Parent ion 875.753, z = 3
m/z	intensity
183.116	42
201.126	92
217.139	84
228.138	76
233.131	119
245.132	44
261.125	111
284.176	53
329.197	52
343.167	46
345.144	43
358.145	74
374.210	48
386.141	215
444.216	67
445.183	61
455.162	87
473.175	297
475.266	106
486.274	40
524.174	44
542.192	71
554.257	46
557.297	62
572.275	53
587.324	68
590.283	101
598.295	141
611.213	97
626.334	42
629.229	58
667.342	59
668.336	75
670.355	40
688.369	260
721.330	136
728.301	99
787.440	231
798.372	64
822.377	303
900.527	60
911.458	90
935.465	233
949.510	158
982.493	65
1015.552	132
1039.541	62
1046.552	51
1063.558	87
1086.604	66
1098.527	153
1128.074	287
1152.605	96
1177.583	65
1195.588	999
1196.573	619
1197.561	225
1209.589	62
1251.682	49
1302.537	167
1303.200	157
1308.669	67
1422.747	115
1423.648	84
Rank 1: C[Pyro-carbamidomethyl]ELSSSVQTDINLPYLTMDSSGPK (confidence 0.40)
Annotation:
183.116	42	n/a
201.126	92	n/a
217.139	84	n/a
228.138	76	n/a
233.131	119	n/a
245.132	44	n/a
261.125	111	n/a
284.176	53	n/a
329.197	52	n/a
343.167	46	internal-DIN
345.144	43	internal-QTD
358.145	74	a3
374.210	48	internal-LPY
386.141	215	b3
444.216	67	internal-VQTD
445.183	61	a4
455.162	87	b4-H2O
473.175	297	b4
475.266	106	n/a
486.274	40	n/a
524.174	44	n/a
542.192	71	b5-H2O
554.257	46	n/a
557.297	62	n/a
572.275	53	y6-H2O
587.324	68	n/a
590.283	101	y6
598.295	141	y11++
611.213	97	n/a
626.334	42	n/a
629.229	58	b6-H2O
667.342	59	n/a
668.336	75	n/a
670.355	40	n/a
688.369	260	n/a
721.330	136	y7
728.301	99	b7-H2O
787.440	231	n/a
798.372	64	n/a
822.377	303	y8
900.527	60	n/a
911.458	90	n/a
935.465	233	y9
949.510	158	n/a
982.493	65	n/a
1015.552	132	n/a
1039.541	62	n/a
1046.552	51	n/a
1063.558	87	n/a
1086.604	66	n/a
1098.527	153	y10
1128.074	287	n/a
1152.605	96	n/a
1177.583	65	y11-H2O
1195.588	999	y11
1196.573	619	n/a
1197.561	225	n/a
1209.589	62	n/a
1251.682	49	n/a
1302.537	167	n/a
1303.200	157	n/a
1308.669	67	y12
1422.747	115	n/a
1423.648	84	n/a

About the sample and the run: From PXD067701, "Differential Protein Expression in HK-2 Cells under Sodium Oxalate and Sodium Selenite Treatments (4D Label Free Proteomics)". Sample from Homo sapiens. Conditions of this sample: strain: HK-2; material: cells; treatment: sodium oxalate. Proteins were digested with trypsin. Acquisition: HCD on Q Exactive.